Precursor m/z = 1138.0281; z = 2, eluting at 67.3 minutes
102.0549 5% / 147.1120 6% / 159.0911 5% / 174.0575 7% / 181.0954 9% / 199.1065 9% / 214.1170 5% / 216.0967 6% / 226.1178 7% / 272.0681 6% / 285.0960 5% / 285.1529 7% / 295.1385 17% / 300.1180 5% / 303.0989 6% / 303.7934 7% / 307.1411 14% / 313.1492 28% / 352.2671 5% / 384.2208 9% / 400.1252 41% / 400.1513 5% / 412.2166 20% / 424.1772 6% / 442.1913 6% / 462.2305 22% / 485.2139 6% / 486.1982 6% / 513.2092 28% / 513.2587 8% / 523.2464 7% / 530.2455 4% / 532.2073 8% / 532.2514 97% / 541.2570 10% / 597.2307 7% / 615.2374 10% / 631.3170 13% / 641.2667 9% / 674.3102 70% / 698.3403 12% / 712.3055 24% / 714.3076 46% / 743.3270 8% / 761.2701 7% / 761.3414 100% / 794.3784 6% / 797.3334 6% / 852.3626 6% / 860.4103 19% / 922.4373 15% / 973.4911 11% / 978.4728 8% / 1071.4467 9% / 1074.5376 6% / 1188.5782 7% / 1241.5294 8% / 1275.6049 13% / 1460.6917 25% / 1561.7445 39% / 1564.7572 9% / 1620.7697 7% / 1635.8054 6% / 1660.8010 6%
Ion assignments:
147.1120 y1
462.2305 y3
674.3102 y5
761.3414 y6
860.4103 y7
973.4911 y8
1074.5376 y9
1188.5782 y10
1275.6049 y11
1460.6917 y13
1561.7445 y14
1660.8010 y15
174.0575 b1
303.0989 b2
400.1513 b3
615.2374 b5
714.3076 b6
743.3270 y6-H2O
978.4728 y18-NH3++
597.2307 b5-H2O
181.0954 PT-H2O internal
199.1065 PT internal
214.1170 NV internal
216.0967 TN internal
295.1385 PTN-H2O internal
300.1180 SPD internal
313.1492 PTN internal
412.2166 PTNV internal
442.1913 EPTN internal
486.1982 SPDW internal
102.0549 immonium E
159.0911 immonium W
Sequence: (+42.01)-MEPTNVTGQSNTLVSPDWEK
Conf.: 99%
Alternatives: none
Formula: C97H151N25O36S | Calculated monoisotopic mass: 2274.0474 Da | Matched intensity: 57% | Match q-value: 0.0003 | Precursor neutral mass: 2274.042 Da

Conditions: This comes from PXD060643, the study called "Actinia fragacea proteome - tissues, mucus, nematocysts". Origin (species): Actinia fragacea. Recorded for this sample: extract: SDT buffer protein extract, trypsin digest. Digestion of the proteins employed trypsin. The data come from Q Exactive HF.